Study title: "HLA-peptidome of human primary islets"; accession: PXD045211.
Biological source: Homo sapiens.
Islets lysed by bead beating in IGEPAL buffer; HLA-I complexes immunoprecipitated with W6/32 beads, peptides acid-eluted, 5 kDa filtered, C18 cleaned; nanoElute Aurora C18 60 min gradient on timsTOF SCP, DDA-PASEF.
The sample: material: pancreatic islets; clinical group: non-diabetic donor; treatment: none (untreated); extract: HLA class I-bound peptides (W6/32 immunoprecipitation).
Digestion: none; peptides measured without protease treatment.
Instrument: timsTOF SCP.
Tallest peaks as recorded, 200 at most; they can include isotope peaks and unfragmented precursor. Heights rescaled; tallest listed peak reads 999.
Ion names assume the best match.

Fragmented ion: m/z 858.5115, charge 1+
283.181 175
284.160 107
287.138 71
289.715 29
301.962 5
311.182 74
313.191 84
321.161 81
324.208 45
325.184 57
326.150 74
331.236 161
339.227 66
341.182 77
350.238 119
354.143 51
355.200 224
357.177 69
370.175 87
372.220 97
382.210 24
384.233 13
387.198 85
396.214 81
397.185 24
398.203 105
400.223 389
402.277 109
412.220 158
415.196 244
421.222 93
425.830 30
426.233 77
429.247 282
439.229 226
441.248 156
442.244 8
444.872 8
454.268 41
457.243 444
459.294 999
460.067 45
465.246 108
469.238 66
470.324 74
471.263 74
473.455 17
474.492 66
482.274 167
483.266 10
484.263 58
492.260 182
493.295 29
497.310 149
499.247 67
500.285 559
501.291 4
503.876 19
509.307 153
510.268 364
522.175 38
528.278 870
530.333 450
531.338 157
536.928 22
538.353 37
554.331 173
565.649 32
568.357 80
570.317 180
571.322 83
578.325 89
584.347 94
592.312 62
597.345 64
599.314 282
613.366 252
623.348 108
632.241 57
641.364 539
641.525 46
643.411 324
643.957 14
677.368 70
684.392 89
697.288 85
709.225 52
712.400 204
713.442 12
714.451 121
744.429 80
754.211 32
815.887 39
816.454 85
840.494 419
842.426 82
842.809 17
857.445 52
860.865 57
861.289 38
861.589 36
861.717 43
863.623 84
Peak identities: 331.236 -> y3, 402.277 -> y4, 459.294 -> y5, 530.333 -> y6, 643.411 -> y7, 714.451 -> y8, 400.223 -> b5, 457.243 -> b6, 528.278 -> b7, 641.364 -> b8, 712.400 -> b9, 382.210 -> b5-H2O, 439.229 -> b6-H2O, 510.268 -> b7-H2O, 623.348 -> b8-H2O, 372.220 -> a5, 429.247 -> a6, 500.285 -> a7, 613.366 -> a8, 840.494 -> precursor-H2O, 313.191 -> int. GALA, 501.291 -> a7+i, 531.338 -> y6+i
Putative IDs:
  SGALAGALAK (prob. 99%)
PTMs: none
Formula: C37H67N11O12
Calculated mass: 857.4971 Da
Matched intensity: 54%
Bond coverage: 8 of 9
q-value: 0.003
From protein: Mitochondrial coenzyme A transporter SLC25A42 (SLC25A42, Q86VD7)
Position in protein: 39-48
Species: Homo sapiens
Order taken from the database: S1-G2